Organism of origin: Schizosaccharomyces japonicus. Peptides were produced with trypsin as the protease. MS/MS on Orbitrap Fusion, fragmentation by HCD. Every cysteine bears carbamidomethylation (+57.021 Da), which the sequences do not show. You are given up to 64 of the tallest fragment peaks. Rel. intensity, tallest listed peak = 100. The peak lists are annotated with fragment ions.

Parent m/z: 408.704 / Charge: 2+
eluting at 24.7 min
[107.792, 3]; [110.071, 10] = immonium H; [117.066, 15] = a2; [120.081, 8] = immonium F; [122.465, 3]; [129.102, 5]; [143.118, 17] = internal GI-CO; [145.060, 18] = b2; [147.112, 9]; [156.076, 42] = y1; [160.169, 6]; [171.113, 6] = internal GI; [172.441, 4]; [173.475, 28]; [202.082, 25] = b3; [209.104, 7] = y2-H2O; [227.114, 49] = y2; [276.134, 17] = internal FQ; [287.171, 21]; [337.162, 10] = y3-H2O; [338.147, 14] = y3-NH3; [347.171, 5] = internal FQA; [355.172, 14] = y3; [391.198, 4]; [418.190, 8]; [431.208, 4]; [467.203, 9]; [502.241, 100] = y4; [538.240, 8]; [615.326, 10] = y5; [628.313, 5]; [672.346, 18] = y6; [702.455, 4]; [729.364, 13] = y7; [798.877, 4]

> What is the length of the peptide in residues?
8 residues in total.

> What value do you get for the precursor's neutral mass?
First m/z − 1.00728, then × 2: 815.393 Da.

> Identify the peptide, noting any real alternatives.
SGGIFQAH, probability 99%